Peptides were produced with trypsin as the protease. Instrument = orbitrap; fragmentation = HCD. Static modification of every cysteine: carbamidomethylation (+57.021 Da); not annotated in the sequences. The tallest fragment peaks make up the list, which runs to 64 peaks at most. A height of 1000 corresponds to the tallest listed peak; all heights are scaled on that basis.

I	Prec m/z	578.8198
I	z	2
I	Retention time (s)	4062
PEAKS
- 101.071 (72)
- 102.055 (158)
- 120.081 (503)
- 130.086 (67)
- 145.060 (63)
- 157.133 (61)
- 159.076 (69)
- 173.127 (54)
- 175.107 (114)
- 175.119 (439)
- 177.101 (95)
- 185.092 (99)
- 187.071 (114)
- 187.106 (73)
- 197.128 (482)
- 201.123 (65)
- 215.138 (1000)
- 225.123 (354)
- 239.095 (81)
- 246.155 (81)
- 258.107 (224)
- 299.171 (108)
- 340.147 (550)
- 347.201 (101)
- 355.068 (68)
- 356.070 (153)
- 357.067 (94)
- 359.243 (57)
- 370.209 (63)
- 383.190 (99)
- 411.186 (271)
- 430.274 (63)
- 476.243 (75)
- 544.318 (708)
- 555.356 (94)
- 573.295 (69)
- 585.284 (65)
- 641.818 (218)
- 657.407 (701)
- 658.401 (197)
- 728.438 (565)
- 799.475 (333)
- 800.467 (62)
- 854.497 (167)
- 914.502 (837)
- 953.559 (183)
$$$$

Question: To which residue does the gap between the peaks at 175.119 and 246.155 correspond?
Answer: Between the peaks lies a gap of 71.036, matching alanine (A), for which the residue mass is 71.037.

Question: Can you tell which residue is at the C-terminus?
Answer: Arginine (R)

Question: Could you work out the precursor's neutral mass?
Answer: The value is 1155.625 Da, the product of (m/z − 1.00728) and 2.

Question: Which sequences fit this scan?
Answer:
1. ELDAAINALAR	secure, 99%

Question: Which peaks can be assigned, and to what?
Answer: 102.06 [a1+]; 159.08 [internal-DA-CO]; 175.12 [y1+]; 187.07 [internal-DA]; 215.14 [a2+]; 225.12 [b2-H2O+]; 246.16 [y2+]; 258.11 [internal-DAA]; 299.17 [internal-AIN]; 340.15 [b3-H2O+]; 370.21 [internal-AAIN]; 411.19 [b4-H2O+]; 430.27 [y4+]; 544.32 [y5+]; 657.41 [y6+]; 728.44 [y7+]; 799.48 [y8+]; 914.50 [y9+]

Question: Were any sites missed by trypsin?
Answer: Zero missed sites.

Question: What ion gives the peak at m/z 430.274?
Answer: Assignment for m/z 430.274: y4+, i.e. the last 4 residues (ALAR), charge 1+.